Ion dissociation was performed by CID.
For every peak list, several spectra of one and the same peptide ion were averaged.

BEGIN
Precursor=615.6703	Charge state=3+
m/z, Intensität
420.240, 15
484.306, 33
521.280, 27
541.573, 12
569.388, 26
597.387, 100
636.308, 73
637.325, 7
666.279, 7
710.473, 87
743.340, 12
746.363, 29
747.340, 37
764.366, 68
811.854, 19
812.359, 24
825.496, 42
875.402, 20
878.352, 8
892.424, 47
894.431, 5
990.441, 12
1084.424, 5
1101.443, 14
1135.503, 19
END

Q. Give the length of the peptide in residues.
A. Number of residues: 16.

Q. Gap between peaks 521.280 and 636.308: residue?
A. Gap: 115.028 | Match: aspartate (D) | Residue mass: 115.027

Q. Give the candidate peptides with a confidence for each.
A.
1. KIELLIDQQQDTTTAK [99%]

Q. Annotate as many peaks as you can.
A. 420.24 (y_4) | 484.31 (b_4) | 521.28 (y_5) | 569.39 (a_5) | 597.39 (b_5) | 636.31 (y_6) | 710.47 (b_6) | 746.36 (y_7-H2O) | 747.34 (y_7-NH3) | 764.37 (y_7) | 825.50 (b_7) | 875.40 (y_8-NH3) | 892.42 (y_8) | 1135.50 (y_10)

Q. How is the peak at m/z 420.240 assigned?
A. Ion: y_4. m/z: 420.240. Corresponds to the last 4 residues (TTAK), charge 1+.